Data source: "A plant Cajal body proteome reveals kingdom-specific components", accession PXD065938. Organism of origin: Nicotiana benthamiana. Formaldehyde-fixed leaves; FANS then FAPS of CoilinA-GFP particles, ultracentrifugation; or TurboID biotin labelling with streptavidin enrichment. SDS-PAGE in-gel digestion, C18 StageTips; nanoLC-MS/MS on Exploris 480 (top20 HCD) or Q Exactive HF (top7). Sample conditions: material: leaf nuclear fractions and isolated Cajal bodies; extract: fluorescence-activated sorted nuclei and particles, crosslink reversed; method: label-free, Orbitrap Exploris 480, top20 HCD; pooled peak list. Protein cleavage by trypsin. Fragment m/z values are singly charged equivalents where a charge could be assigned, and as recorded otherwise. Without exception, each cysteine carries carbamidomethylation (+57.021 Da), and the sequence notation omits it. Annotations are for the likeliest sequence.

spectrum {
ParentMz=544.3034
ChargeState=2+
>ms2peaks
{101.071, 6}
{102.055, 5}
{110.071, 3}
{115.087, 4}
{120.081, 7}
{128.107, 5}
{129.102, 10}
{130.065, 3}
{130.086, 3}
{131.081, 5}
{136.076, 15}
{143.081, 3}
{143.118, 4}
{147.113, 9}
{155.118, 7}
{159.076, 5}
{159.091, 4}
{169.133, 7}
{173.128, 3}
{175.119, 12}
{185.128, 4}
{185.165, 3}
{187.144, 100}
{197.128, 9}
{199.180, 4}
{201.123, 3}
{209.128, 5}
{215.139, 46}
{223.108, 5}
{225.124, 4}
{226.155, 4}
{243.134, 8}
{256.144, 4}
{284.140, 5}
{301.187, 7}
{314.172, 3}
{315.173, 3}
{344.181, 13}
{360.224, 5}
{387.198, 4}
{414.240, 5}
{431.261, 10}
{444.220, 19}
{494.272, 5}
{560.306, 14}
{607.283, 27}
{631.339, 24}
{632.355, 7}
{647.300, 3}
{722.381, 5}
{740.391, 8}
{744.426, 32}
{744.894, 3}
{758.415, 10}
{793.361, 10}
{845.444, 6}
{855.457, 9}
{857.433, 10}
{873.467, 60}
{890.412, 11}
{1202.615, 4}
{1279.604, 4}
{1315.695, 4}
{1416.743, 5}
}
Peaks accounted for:
  147.113 y_1 +K
  360.224 y_3 +NV
  431.261 y_4 +A
  560.306 y_5 +E
  631.339 y_6 +A
  744.426 y_7 +L
  873.467 y_8 +E
  215.139 b_2 +TL
  344.181 b_3 +E
  129.102 y_1-18
  130.086 y_1-17
  855.457 y_8-18
  197.128 b_2-18
  187.144 a_2
  185.128 int LA
  225.124 int LE-18
  243.134 int LE
  314.172 int ELA
  102.055 E immonium
Match: TLELAEANVK
P(correct): 99%
Next best: n/a
Modifications: none | Elemental formula: C47H82N12O17 | Calculated mass: 1086.5921 Da | Explained intensity: 56% | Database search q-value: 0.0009 | Order taken from the database: T1-L2, N8-V9